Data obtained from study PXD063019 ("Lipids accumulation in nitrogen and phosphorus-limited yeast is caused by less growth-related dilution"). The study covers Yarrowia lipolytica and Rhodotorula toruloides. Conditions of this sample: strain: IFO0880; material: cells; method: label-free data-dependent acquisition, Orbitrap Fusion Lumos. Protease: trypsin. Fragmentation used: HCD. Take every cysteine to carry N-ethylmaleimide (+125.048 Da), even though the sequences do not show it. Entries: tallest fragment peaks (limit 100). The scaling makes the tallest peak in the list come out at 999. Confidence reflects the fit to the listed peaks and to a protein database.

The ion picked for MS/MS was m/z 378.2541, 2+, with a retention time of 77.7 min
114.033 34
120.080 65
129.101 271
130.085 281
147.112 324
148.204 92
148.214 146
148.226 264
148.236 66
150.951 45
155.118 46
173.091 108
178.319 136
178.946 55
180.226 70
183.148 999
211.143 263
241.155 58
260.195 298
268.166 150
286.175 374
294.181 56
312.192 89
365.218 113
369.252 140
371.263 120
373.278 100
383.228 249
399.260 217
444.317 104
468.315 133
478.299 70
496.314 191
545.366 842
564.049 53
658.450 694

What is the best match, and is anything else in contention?
PLTALLK (firm, 99%)

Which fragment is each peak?
129.101: y1-H2O
130.085: y1-NH3
147.112: y1
173.091: int TA
183.148: a2
211.143: b2
260.195: y2
268.166: int LTA-H2O
286.175: int LTA
294.181: b3-H2O
312.192: b3
365.218: b4-H2O
369.252: p-H2O^2
373.278: y3
383.228: b4
399.260: int LTAL
444.317: y4
468.315: a5
478.299: b5-H2O
496.314: b5
545.366: y5
658.450: y6

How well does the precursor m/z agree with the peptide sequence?
The calculated m/z comes out at 378.2549, for an error of -2.2 ppm.

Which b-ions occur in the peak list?
b2, b3, b4 and b5.

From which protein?
Peroxisomal ATPase PEX6 (AAT19DRAFT_10571, A0A2S9ZZ64, Rhodotorula toruloides), residues 601 to 607 (not unique: other genes encoding it, 1).